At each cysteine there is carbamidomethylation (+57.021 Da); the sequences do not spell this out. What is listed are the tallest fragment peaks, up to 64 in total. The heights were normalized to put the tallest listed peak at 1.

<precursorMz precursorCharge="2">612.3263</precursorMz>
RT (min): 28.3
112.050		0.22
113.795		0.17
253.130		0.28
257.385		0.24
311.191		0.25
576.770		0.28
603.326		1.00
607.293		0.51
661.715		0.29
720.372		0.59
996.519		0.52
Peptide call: QVYLLSTM(ox)PR
Certainty: 90%
Calculated monoisotopic mass: 1222.6380 Da | Mass error: +0.0 ppm | Intensity explained: 60% | Backbone bonds with an ion: 3 of 9 | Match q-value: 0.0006 | From protein: acetate--CoA ligase (acsA1, A0A0D8FU52) | Location: 605-614 | Species: Ferrimicrobium acidiphilum | Precursor neutral mass: 1222.638 Da
Peaks accounted for: parent-H2O^2 at 603.326 | y5 at 607.293 | y6 at 720.372 | y8 at 996.519

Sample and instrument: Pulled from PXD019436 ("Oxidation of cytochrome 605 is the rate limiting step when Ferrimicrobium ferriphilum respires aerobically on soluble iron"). The specimen is from Ferrimicrobium acidiphilum DSM 19497. Cells lysed in 1% SDS with sonication, reduced with TCEP, alkylated with iodoacetamide, chloroform-methanol precipitated, trypsin digested, SepPak cleaned, basic reverse phase fractionated into 12 fractions; nano C18 LC on Orbitrap Fusion, DDA HCD. The digesting enzyme was trypsin. Fragmentation was carried out by HCD, with Orbitrap Fusion as the instrument.